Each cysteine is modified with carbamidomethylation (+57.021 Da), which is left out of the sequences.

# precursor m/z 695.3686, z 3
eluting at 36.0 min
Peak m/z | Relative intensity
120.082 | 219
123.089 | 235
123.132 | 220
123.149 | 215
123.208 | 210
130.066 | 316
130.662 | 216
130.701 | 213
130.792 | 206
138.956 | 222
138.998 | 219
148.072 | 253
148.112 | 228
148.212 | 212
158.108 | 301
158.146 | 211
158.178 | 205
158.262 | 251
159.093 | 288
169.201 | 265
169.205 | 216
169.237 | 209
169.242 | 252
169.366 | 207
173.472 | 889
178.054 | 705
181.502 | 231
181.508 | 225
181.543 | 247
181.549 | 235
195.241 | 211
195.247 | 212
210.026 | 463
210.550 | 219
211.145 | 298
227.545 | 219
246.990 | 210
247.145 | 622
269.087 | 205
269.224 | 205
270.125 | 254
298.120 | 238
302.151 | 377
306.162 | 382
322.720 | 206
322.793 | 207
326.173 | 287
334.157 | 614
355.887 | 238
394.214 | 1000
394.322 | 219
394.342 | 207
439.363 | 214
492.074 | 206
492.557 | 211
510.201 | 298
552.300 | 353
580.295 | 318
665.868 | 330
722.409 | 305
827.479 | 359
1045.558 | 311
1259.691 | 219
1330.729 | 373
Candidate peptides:
1. EWDPLIATLNELEGEVKK [0.90]
PTMs: none; Calculated monoisotopic mass: 2083.0837 Da; Error: +0.1 ppm; Share of listed intensity explained: 15%; Precursor neutral mass: 2083.084 Da; Order taken from the database: E1-D3, P4-L5, T8-L9, N10-K18
Matched peaks:
m/z 1330.729: y12
m/z 827.479: y15++
m/z 665.868: y12++
m/z 1045.558: y9
m/z 722.409: y13++
m/z 510.201: b4-H2O
m/z 159.093: immonium W
m/z 298.120: b2-H2O
m/z 1259.691: y11

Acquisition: The sample was taken from Candidatus Kuenenia stuttgartensis. For digestion, trypsin was used. Recorded with HCD fragmentation (instrument: Orbitrap Fusion).